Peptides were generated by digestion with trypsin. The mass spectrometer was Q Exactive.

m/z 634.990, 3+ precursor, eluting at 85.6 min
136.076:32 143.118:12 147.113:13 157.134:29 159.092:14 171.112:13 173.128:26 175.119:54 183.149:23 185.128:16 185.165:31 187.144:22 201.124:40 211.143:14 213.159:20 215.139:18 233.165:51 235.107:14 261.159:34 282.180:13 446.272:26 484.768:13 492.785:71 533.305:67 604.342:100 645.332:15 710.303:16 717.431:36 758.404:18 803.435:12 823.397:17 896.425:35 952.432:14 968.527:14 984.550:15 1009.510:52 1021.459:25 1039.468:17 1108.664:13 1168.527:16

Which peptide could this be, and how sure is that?
ASEVHDALESFLASGTLR
Est. probability: 0.99
Alternative assignments: n/a

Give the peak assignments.
175.12 = y1, 446.27 = y4, 533.31 = y5, 604.34 = y6, 717.43 = y7, 823.40 = b8, 952.43 = b9, 1021.46 = b10-H2O, 1039.47 = b10, 1168.53 = b11-H2O